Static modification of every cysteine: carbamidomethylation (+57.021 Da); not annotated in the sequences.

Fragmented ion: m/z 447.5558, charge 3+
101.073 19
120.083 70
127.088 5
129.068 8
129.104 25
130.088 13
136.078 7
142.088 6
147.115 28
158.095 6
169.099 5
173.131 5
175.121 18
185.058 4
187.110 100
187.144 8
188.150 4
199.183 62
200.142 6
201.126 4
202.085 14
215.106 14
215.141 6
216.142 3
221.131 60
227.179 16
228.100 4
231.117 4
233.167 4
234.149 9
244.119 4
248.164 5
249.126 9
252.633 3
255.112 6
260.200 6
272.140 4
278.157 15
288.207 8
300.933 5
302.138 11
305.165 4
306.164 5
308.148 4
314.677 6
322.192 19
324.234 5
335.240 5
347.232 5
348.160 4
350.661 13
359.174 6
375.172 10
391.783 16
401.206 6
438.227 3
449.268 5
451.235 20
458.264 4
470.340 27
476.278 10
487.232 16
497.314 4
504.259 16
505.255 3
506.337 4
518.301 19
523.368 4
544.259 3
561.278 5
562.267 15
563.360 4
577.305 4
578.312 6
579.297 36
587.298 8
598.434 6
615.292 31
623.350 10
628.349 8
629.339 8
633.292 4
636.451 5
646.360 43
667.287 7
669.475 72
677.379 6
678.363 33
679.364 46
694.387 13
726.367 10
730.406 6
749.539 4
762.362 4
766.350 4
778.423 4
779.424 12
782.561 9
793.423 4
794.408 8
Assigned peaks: 175.121 is y(1), 322.192 is y(2), 451.235 is y(3), 579.297 is y(4), 726.367 is y(5), 272.140 is b(2), 487.232 is b(4), 244.119 is b(4)(2+), 615.292 is b(5), 308.148 is b(5)(2+), 762.362 is b(6), 158.095 is y(1)-NH3, 305.165 is y(2)-NH3, 562.267 is y(4)-NH3, 255.112 is b(2)-NH3, 587.298 is a(5), 101.073 is Q immonium, 120.083 is F immonium
Ranked matches:
* DRTNQFQEFR (99%)
Molecular formula: C57H85N19O19
Mass error: +13.9 ppm
Bonds covered: 7 of 9
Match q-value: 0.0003
Protein match: Daptomycin-sensing surface protein LiaX (liaX, A0AAW9JQL8)
Location: 494-503
Precursor neutral mass: 1339.646 Da

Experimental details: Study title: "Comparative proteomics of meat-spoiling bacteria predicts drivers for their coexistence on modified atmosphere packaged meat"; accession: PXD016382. Sample conditions: material: bacterial cells; medium: meat simulation medium; time: exponential growth phase. The digesting enzyme was trypsin. Acquisition: HCD on Q Exactive HF-X.